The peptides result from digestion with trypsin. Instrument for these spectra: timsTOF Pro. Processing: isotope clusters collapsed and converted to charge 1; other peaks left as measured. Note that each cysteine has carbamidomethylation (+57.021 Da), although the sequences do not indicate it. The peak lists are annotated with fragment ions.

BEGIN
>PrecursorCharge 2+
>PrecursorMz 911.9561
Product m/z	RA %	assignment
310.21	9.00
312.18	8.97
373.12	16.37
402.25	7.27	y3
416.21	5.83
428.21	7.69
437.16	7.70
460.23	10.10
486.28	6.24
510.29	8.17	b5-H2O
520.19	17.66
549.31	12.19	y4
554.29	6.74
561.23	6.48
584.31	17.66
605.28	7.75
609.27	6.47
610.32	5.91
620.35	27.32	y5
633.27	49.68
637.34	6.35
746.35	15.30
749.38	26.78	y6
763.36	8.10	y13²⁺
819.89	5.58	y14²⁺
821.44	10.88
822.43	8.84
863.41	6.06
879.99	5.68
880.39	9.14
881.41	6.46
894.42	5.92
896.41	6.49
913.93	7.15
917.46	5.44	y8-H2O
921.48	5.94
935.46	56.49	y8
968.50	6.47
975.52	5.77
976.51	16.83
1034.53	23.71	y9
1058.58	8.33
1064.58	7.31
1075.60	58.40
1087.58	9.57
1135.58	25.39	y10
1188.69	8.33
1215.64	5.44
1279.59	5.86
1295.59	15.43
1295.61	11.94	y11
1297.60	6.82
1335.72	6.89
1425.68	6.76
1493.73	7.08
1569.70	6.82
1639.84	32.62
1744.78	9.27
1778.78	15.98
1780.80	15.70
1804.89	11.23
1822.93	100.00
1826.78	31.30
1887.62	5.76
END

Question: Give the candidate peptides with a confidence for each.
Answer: ALLTECTVDAEAFNLR
Reliability: almost certain, 99%

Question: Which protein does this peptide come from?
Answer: Rabankyrin-5 (Ankfy1, Q810B6), residues 990 to 1005.

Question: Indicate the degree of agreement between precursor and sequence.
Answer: A theoretical m/z of 911.9538 puts the error at +2.5 ppm.

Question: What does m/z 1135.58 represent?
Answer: m/z 1135.58 is labelled y10, which refers to the last 10 residues (TVDAEAFNLR), charge 1+.

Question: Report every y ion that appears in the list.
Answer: y3, y4, y5, y6, y8, y9, y10, y11, y13 and y14.